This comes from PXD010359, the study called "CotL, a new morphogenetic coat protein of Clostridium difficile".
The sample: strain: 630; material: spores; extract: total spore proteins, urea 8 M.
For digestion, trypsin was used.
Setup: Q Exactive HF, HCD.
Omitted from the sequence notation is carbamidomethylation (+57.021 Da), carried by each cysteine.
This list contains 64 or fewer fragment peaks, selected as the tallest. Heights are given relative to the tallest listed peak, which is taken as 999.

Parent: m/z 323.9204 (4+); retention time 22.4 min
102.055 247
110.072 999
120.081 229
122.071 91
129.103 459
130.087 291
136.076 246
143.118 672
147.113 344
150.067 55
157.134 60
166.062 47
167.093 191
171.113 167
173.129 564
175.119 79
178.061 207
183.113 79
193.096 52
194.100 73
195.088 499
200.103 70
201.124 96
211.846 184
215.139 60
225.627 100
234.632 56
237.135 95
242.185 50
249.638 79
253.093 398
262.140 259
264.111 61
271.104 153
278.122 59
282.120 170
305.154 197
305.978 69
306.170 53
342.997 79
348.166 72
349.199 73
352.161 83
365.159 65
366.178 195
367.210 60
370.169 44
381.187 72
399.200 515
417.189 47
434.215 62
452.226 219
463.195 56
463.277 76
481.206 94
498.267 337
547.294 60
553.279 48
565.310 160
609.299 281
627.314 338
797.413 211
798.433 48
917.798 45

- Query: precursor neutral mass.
  Using (m/z − 1.00728) × 4, the mass is 1291.652 Da.

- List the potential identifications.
  1. TGHSIGLEVHDK (0.99)

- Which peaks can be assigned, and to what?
  102.055: Imm-E; 110.072: Imm-H; 129.103: y1-H2O; 130.087: y1-NH3; 147.113: y1; 200.103: y3 2+; 249.638: y4 2+; 262.140: y2; 264.111: int. GHS-H2O; 278.122: b3-H2O; 282.120: int. GHS; 305.154: y5-H2O 2+; 348.166: int. EVH-H2O; 352.161: int. VHD; 365.159: b4-H2O; 366.178: int. EVH; 381.187: y3-H2O; 399.200: y3; 481.206: int. EVHD; 498.267: y4; 553.279: b6; 609.299: y5-H2O; 627.314: y5; 797.413: y7

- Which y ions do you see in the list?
  y1, y2, y3, y4, y5 and y7.

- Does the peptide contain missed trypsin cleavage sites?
  No, none.

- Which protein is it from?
  Peptidase, M24 family (CD630_26130, Q182U6), residues 289 to 300.

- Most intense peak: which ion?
  m/z 110.072: Imm-H, the immonium ion of histidine.